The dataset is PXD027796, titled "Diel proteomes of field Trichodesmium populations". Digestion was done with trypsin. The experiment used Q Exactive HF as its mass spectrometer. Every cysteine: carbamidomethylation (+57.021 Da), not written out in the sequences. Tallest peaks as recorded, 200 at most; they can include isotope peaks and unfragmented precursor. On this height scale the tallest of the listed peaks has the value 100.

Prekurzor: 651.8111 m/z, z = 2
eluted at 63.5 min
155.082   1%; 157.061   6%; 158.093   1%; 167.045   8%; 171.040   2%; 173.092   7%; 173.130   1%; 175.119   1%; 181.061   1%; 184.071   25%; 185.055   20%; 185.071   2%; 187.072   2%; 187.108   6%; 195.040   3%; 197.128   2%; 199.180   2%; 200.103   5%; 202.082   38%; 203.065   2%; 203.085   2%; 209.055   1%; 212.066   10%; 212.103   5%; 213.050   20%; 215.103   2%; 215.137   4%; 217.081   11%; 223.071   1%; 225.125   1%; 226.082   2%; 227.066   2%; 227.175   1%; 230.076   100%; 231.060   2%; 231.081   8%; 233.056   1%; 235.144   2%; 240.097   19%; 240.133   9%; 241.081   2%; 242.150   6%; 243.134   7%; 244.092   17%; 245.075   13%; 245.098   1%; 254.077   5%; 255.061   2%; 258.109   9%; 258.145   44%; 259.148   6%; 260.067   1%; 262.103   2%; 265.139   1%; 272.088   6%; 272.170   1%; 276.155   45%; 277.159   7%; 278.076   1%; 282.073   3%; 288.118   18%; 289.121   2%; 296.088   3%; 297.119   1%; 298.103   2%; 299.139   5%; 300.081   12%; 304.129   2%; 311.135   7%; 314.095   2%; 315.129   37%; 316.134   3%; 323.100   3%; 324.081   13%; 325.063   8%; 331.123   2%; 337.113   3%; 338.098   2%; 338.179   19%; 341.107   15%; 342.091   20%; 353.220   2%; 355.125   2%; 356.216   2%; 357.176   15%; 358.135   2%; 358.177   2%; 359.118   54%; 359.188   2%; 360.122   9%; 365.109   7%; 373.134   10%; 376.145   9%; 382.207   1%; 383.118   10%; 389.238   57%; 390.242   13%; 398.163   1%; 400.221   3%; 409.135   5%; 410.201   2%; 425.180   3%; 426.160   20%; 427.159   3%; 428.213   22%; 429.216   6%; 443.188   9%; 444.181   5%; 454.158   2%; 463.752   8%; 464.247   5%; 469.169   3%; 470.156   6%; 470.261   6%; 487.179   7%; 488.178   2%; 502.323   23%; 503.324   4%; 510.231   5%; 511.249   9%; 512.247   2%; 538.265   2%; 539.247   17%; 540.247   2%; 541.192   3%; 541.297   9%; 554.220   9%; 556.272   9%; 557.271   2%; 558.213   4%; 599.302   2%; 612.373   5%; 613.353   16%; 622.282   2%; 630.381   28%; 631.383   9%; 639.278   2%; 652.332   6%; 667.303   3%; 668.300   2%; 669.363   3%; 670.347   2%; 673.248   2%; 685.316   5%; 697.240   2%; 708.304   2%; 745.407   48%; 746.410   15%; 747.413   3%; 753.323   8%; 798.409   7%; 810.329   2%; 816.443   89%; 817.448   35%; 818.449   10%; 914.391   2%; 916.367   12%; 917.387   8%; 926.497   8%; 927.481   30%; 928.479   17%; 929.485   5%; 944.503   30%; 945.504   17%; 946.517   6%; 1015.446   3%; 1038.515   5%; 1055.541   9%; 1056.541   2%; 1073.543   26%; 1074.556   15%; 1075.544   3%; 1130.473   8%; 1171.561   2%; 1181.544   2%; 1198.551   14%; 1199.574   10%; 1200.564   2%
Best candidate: NDEQADQIIEK [firm, 99%]
Neutral mass: 1301.608 Da
Stretches of unproven order: N1-D2, E10-K11
Ion assignments:
int. AD: 187.07
int. II-CO: 199.18
int. QA: 200.10
a2: 202.08
a2 13C: 203.09
b2-H2O: 212.07
b2-NH3: 213.05
int. IE-CO: 215.14
int. DE-CO: 217.08
int. DE-H2O: 227.07
int. II: 227.18
b2: 230.08
b2 13C: 231.08
int. EQ-H2O: 240.10
int. QI: 242.15
int. IE: 243.13
int. DQ: 244.09
int. DE: 245.08
int. DQ 13C: 245.10
int. EQ: 258.11
y2-H2O: 258.15
y2-H2O 13C: 259.15
y2: 276.16
y2 13C: 277.16
int. QAD: 315.13
int. QAD 13C: 316.13
a3: 331.12
b3-H2O: 341.11
b3-NH3: 342.09
int. DEQ-H2O: 355.13
int. IIE: 356.22
int. DQI: 357.18
int. DQI 13C: 358.18
b3: 359.12
b3 13C: 360.12
int. DEQ: 373.13
y3: 389.24
y3 13C: 390.24
int. ADQI: 428.21
int. ADQI 13C: 429.22
int. QADQ: 443.19
y8-H2O^2: 463.75
b4-H2O: 469.17
b4-NH3: 470.16
int. DQII: 470.26
b4: 487.18
b4 13C: 488.18
y4: 502.32
y4 13C: 503.32
b5-NH3: 541.19
b5: 558.21
y5-H2O: 612.37
y5-NH3: 613.35
y5: 630.38
y5 13C: 631.38
y6: 745.41
y6 13C: 746.41
y6 13C2: 747.41
y7: 816.44
y7 13C: 817.45
y7 13C2: 818.45
b8: 914.39
y8-H2O: 926.50
y8-NH3: 927.48
y8-NH3 13C: 928.48
y8-NH3 13C2: 929.49
y8: 944.50
y8 13C: 945.50
y9-H2O: 1055.54
y9-H2O 13C: 1056.54
y9: 1073.54